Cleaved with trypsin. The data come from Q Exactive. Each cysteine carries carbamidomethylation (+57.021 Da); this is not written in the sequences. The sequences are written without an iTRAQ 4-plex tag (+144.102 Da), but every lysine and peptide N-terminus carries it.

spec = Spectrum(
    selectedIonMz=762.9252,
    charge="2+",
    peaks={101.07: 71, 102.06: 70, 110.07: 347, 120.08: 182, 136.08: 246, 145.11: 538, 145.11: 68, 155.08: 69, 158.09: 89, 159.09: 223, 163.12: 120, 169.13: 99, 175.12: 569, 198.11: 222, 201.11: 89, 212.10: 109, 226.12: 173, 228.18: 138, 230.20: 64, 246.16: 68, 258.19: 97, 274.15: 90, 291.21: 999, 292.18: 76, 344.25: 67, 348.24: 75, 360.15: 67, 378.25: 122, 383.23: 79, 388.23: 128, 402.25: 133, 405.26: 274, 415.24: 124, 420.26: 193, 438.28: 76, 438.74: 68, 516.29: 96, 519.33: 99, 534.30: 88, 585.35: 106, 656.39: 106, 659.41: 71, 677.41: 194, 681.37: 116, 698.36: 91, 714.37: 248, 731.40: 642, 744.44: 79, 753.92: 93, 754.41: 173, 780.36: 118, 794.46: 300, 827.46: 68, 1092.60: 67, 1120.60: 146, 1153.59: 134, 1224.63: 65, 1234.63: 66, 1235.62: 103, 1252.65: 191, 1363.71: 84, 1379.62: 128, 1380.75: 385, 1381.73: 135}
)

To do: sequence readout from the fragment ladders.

In neutral form, the 2+ precursor at m/z 762.9252 has a mass of 1523.836 Da.

Take water plus a proton (19.018) as the start and read the y series from the C-terminus:
y1 291.21: +272.19 = K(+144.10)
y2 405.26: +114.05 = N
y3 534.30: +129.04 = E
y4 681.37: +147.07 = F
y5 794.46: +113.09 = L/I
y? 1153.59: +359.13 = an unread stretch
y? 1224.63: +71.04 = A
Whole peptide (MH+) minus the last y ion: 300.21 = R with the terminal +144.10

b ions: N-terminus first, starting mass one proton (1.007):
b? 731.40: +730.39 = an unread stretch
b? 1120.60: +389.20 = an unread stretch
b? 1234.63: +114.03 = N
Mass difference, last b ion to MH+ minus H2O: 272.20 = K(+144.10)

These singly charged ions give only part of the sequence: RA{359.13}LFENK. Each L may be isoleucine.

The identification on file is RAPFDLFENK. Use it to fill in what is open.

- PFD: calculated 359.148, observed 359.13
Total: 1523.834 Da calculated, 1523.836 Da from the precursor.

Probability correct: 99%
Assignments: {"y1+": 291.21, "b5+": 731.40, "cleaved tag": 145.11, "y5+": 794.46, "y2+": 405.26, "b5-NH3+": 714.37, "F immonium": 120.08, "p-NH3++": 754.41, "b8+": 1120.60, "y8+": 1153.59, "y2-NH3+": 388.23, "y4+": 681.37, "y3-H2O+": 516.29, "p-H2O++": 753.92, "y3+": 534.30, "E immonium": 102.06, "b6-NH3+": 827.46, "internal PFD": 360.15, "a2+": 344.25, "b9+": 1234.63, "y9+": 1224.63}